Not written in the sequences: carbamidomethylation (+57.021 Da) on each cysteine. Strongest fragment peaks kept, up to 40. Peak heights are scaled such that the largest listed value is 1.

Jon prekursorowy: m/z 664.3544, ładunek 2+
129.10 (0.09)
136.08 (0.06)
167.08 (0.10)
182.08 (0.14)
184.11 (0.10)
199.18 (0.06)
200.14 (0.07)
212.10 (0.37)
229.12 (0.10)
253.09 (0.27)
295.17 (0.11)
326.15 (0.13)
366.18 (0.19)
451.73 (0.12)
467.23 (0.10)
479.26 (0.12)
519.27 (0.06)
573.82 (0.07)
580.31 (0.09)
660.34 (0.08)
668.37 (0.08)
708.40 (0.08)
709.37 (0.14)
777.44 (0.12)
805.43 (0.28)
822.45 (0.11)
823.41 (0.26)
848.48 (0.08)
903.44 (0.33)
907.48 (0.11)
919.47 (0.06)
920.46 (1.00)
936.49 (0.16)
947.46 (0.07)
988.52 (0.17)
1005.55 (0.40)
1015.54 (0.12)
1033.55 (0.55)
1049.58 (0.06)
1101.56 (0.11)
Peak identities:
y1 +Y 182.08
y2 +L 295.17
y5 +HDL 660.34
b2 +PN 212.10
b3 +N 326.15
b6 +KTI 668.37
b7 +H 805.43
b8 +D 920.46
b9 +L 1033.55
b10²⁺ +L 573.82
b8-NH3 903.44
b8-H2O²⁺ 451.73
b9-H2O 1015.54
a2 184.11
a7 777.44
a9 1005.55
int(DL) 229.12
int(HD) 253.09
int(IHD) 366.18
int(TIHD) 467.23
int(IHDL) 479.26
immonium Y 136.08
Candidate peptides: {"PNNKTIHDLLY": "99%"}
Mods: none | Elemental formula: C60H94N16O18 | Theoretical neutral mass: 1326.6932 Da | Precursor mass error: +0.8 ppm | Intensity explained: 72% | Bond coverage: 7 of 10 | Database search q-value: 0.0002 | From protein: Large ribosomal subunit protein uL30 (rpl-7, O01802) | Species: Caenorhabditis elegans | Observed mass: 1326.694 Da

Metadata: Species: Caenorhabditis elegans. Peptides were produced with chymotrypsin as the protease.